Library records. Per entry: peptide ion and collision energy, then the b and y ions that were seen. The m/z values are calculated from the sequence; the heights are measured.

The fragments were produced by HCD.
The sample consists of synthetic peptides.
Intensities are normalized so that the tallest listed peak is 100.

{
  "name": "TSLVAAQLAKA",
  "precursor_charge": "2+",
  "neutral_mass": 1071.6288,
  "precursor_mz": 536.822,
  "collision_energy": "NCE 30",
  "mz_values": [189.087,218.150,289.187,302.171,386.240,401.239,402.271,442.782,472.277,530.330,543.314,601.367,671.372,672.404,771.472,784.456,855.493,884.556,971.588],
  "intensity_values": [38,19,13,36,4,11,9,2,4,9,2,32,2,100,68,4,2,29,6],
  "annotation": ["b2","y2","y3","b3","y8^2","b4","y4","y9^2","b5","y5","b6","y6","b7","y7","y8","b8","b9","y9","y10"]
}

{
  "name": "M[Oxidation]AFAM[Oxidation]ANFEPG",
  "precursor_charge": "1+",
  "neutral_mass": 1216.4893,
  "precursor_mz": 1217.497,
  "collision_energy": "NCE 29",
  "mz_values": [173.092,219.080,366.148,437.185,584.221,634.283,655.258,769.301,781.319,852.356,916.369,999.424,1045.412],
  "intensity_values": [14,66,100,96,88,11,74,66,8,96,89,3,93],
  "annotation": ["y2","b2","b3","b4","b5","y6","b6","b7","y7","y8","b8","y9","b9"]
}

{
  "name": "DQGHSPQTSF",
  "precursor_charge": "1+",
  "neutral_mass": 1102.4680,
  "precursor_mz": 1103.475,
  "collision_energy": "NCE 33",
  "mz_values": [244.093,354.166,438.173,525.205,579.277,622.258,666.309,750.317,803.368,851.364,860.390,938.396],
  "intensity_values": [2,3,49,100,40,2,14,10,5,5,7,5],
  "annotation": ["b2","y3","b4","b5","y5","b6","y6","b7","y7","b8","y8","b9"]
}

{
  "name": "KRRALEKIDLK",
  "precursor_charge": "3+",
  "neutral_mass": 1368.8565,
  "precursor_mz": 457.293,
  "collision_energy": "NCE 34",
  "mz_values": [147.113,260.197,377.738,441.785,498.327,555.841,612.383,621.388,754.468],
  "intensity_values": [19,26,4,7,4,100,11,5,2],
  "annotation": ["y1","y2","b6^2","b7^2","b8^2","b9^2","b10^2","y10^2","b6"]
}

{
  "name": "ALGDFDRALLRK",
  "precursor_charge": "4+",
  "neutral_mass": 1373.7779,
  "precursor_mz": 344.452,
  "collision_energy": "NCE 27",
  "mz_values": [147.113,185.128,303.214,340.210,378.552,378.764,397.560,416.298,436.277,509.811,529.382,567.325,595.836,600.419],
  "intensity_values": [2,6,2,9,11,15,6,12,36,100,4,21,59,3],
  "annotation": ["y1","b2","y2","y8^3","y9^3","y6^2","y10^3","y3","y7^2","y8^2","y4","y9^2","y10^2","y5"]
}

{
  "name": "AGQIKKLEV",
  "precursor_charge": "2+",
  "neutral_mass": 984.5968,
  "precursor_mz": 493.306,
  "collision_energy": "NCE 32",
  "mz_values": [118.086,129.066,247.129,257.124,360.213,365.247,429.276,434.766,457.787,488.308,498.303,616.403,626.398,729.487,739.482,857.545,868.525,914.567],
  "intensity_values": [28,42,7,100,8,5,9,58,92,36,4,77,30,60,40,5,16,5],
  "annotation": ["y1","b2","y2","b3","y3","y6^2","y7^2","b8^2","y8^2","y4","b5","y5","b6","y6","b7","y7","b8","y8"]
}

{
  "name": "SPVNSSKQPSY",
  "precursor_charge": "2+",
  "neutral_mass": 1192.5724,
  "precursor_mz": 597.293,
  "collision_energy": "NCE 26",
  "mz_values": [182.081,185.092,269.113,284.160,366.166,398.203,463.241,485.235,494.225,505.251,506.757,553.777,622.320,700.362,709.352,796.384,828.421,910.427,1009.495,1012.506],
  "intensity_values": [17,43,9,35,100,22,22,13,9,4,43,43,9,13,22,39,78,78,26,9],
  "annotation": ["y1","b2","y2","b3","y3","b4","b9^2","b5","y4","y9^2","b10^2","y10^2","y5","b7","y6","y7","b8","y8","y9","b10"]
}

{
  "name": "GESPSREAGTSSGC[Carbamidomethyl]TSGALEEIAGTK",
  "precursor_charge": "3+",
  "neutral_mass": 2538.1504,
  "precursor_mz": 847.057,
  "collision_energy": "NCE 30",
  "mz_values": [147.113,187.071,248.160,274.103,305.182,376.219,430.740,486.723,489.303,530.239,538.285,573.755,588.809,602.265,618.346,668.824,682.281,732.805,743.332,747.388,776.321,784.367,804.831,814.369,840.350,860.472,871.390,931.509,961.413,972.438,988.531,1025.935,1059.470,1075.563,1133.534,1146.502,1176.611,1177.050,1203.524,1336.641,1363.554,1393.663,1464.602,1480.695],
  "intensity_values": [7,23,5,10,32,48,2,5,24,5,3,3,4,9,28,6,8,5,11,59,4,1,3,26,4,74,16,33,4,31,100,1,26,87,11,16,55,7,34,10,12,9,2,4],
  "annotation": ["y1","b2","y2","b3","y3","y4","y8^2","b10^2","y5","b11^2","y11^2","b12^2","y12^2","b13^2","y6","y13^2","b14^2","b15^2","b7","y7","b16^2","y16^2","b17^2","b8","b18^2","y8","b9","y9","b20^2","b10","y10","b21^2","b11","y11","y23^2","b12","y12","y24^2","b13","y13","b14","y14","b15","y15"]
}

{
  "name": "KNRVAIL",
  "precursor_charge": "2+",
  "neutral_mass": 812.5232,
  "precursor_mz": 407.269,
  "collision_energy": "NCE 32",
  "mz_values": [132.102,245.186,249.661,285.180,341.722,399.246,498.315,569.352,571.393,682.436,685.436],
  "intensity_values": [42,14,5,45,30,18,10,100,11,40,85],
  "annotation": ["y1","y2","b4^2","b5^2","b6^2","b3","b4","b5","y5","b6","y6"]
}

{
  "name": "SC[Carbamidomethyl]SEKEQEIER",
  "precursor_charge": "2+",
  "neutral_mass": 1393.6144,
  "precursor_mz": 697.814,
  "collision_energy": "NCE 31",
  "mz_values": [175.119,248.070,304.162,335.102,417.246,464.145,466.246,546.288,574.283,654.298,674.347,721.282,803.389,931.484,978.383,1060.527,1147.559],
  "intensity_values": [38,55,17,21,20,16,23,18,73,45,49,15,100,62,8,28,79],
  "annotation": ["y1","b2","y2","b3","y3","b4","y7^2","y4","y9^2","y10^2","y5","b6","y6","y7","b8","y8","y9"]
}